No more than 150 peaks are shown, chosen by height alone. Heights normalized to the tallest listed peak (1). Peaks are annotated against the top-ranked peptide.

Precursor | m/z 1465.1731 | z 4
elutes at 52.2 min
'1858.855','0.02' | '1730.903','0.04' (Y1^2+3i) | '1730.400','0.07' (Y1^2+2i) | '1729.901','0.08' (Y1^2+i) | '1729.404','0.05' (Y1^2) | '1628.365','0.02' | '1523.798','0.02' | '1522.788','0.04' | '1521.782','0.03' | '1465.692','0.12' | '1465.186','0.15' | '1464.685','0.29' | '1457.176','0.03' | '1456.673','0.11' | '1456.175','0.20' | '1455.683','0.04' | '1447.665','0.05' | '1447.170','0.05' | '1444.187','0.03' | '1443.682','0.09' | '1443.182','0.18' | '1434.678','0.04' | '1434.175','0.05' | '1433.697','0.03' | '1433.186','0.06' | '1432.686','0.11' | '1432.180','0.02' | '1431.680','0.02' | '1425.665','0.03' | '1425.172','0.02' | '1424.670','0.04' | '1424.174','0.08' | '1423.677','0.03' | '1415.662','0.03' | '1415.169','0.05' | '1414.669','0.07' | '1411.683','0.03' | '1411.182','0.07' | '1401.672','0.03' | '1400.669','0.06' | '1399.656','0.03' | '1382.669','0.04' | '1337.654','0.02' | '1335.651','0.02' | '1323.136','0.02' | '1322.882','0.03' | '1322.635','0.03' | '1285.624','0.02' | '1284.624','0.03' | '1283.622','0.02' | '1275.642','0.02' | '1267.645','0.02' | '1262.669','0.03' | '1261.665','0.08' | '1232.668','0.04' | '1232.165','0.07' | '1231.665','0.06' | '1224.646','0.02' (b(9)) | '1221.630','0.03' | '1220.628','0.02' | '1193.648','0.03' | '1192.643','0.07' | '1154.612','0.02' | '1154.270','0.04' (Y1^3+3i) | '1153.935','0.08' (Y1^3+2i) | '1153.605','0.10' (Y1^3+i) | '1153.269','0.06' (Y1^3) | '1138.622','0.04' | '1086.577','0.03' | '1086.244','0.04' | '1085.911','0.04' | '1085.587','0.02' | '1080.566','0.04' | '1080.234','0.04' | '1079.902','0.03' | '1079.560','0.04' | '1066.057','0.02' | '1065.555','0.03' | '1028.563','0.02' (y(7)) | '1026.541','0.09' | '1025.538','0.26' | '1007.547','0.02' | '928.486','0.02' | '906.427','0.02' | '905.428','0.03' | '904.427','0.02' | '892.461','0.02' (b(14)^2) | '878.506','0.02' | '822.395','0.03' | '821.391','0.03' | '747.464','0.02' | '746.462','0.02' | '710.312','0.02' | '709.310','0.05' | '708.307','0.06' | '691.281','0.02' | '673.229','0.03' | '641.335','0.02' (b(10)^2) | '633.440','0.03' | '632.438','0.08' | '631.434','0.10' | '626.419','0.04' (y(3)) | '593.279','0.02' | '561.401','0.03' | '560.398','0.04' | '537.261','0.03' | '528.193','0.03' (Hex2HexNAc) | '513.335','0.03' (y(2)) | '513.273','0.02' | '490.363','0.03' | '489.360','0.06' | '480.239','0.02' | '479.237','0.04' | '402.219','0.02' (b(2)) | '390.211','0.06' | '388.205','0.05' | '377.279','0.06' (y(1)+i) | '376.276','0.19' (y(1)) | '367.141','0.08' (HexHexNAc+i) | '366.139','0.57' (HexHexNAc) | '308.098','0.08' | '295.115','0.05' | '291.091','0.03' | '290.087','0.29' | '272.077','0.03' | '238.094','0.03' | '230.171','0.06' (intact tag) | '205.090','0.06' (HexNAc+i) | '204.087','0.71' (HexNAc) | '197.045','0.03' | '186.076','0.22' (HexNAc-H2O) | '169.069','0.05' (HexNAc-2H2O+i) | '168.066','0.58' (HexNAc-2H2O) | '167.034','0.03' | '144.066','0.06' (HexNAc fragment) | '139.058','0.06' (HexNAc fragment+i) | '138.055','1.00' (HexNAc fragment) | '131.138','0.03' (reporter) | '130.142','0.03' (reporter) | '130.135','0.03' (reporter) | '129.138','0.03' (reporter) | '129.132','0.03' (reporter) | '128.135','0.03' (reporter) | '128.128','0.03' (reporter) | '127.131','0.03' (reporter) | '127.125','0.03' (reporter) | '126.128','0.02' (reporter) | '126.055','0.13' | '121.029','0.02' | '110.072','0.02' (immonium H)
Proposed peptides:
* [+229.1629]-GDTHTQILEGLQFNLTQTSEADIHK[+229.1629], glycosylated (about 2603 Da of glycan, composition uncertain) | good

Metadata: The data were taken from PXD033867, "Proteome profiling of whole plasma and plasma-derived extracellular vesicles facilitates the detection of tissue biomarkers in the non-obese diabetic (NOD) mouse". Sample source (organism): Mus musculus. Sample details: strain: NOD; fraction: HiRIEF fraction 02. Enzyme used for proteolysis: trypsin. Instrument: Q Exactive HF, HCD.